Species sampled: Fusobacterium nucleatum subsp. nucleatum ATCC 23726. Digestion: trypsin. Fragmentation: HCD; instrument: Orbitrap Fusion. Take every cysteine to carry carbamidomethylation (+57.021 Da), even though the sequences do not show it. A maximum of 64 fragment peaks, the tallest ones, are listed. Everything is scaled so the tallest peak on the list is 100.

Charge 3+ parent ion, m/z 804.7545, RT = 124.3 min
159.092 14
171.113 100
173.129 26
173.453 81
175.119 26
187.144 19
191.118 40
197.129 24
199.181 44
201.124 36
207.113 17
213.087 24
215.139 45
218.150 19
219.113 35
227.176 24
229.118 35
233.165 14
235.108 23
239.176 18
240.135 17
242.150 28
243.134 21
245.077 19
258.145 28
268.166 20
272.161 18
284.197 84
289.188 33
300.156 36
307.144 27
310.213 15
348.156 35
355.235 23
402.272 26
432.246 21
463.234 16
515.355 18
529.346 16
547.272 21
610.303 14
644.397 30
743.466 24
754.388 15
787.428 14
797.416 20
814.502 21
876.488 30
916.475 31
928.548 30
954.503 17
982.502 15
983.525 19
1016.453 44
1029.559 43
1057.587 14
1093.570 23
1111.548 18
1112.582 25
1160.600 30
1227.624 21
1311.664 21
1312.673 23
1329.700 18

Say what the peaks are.
218.150 [y2], 289.188 [y3], 402.272 [y4], 515.355 [y5], 644.397 [y6], 743.466 [y7], 814.502 [y8], 928.548 [y9], 1057.587 [y10], 1329.700 [y13], 171.113 [b2], 284.197 [b3], 201.124 [y2-NH3], 272.161 [y3-NH3], 1312.673 [y13-NH3], 300.156 [internal-AVE]

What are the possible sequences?
GILIAYASMYGNTENAVEILAAK, probability 99%